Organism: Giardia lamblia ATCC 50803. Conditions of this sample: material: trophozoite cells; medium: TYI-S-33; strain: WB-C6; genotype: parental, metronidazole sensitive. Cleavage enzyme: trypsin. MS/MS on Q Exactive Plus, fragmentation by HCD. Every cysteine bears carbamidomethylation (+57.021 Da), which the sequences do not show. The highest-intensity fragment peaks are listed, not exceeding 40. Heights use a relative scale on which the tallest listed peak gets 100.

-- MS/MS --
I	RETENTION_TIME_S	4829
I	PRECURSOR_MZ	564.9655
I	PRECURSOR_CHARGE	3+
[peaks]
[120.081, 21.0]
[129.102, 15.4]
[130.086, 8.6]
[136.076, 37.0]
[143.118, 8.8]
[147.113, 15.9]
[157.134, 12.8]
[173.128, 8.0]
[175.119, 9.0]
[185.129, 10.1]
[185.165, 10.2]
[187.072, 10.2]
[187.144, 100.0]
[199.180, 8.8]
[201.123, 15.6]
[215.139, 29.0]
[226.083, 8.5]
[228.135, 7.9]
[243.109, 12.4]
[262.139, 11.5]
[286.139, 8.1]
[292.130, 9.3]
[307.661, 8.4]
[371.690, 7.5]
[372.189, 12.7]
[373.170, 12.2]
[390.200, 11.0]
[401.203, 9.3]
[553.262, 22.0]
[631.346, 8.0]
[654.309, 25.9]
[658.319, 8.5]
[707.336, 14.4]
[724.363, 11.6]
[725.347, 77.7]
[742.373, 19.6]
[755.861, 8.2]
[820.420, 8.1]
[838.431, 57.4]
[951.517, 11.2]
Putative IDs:
1. TIGEVNQLIATYQDK - confident, 99%
PTMs: none
Formula: C74H121N19O26
Precursor error: +1.0 ppm
Bonds covered: 10 of 14
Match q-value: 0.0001
Protein match: Elongation factor 2 (GL50803_0017570, A8BU59)
Protein positions: 216-230
Protein's organism: Giardia intestinalis
Observed mass: 1691.875 Da
Stretches of unproven order: T1-I2, G3-E4, V5-Q7
Peak labels: a(2) (187.144), y(6) (725.347), y(7) (838.431), imm Y (136.076), b(2) (215.139), y(5) (654.309), y(4) (553.262), b(7) (742.373), y(1) (147.113), y(1)-H2O (129.102), y(6)-H2O (707.336), internal IA-CO (157.134), y(3)-H2O (372.189), internal NQ (243.109), y(3)-NH3 (373.170), b(7)-H2O (724.363), y(2) (262.139), y(8) (951.517), y(3) (390.200), internal GE (187.072), internal IA (185.129), internal YQ (292.130), b(4) (401.203), y(1)-NH3 (130.086), internal GEV (286.139), y(7)-H2O (820.420)